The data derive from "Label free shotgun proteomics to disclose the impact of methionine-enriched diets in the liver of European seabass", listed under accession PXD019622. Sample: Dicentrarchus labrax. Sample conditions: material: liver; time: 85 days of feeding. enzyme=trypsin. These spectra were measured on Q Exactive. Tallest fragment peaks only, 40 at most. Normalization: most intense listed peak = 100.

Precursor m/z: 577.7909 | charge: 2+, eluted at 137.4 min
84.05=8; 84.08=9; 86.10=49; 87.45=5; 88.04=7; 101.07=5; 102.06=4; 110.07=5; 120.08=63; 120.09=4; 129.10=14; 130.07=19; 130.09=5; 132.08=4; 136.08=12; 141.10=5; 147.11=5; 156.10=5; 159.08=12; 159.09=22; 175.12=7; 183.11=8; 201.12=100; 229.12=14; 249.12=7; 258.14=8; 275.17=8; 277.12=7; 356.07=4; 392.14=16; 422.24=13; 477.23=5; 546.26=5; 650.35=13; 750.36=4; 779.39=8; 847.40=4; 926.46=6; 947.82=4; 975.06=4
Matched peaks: imm(E-H2O) = 84.05, imm(K-NH3) = 84.08, imm(L/I) = 86.10, a1 = 88.04, imm(Q) = 101.07, imm(E) = 102.06, imm(F) = 120.08, y1-H2O = 129.10, y1-NH3 = 130.09, y1 = 147.11, a2 = 201.12, b2 = 229.12, internal FE-CO = 249.12, y2-NH3 = 258.14, y2 = 275.17, internal FE = 277.12, internal FED = 392.14, y3 = 422.24, y5 = 650.35, y6 = 779.39, y7 = 926.46
Proposed sequence: DIFEDIFQK (near certain)
PTMs: none | Formula: C54H79N11O17 | Intensity explained: 73% | Bond coverage: 6 of 8 | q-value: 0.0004 | Protein match: Isocitrate dehydrogenase [NADP] (idh2, A0A8P4K6J7) | Location: 262-270 | Measured neutral mass: 1153.567 Da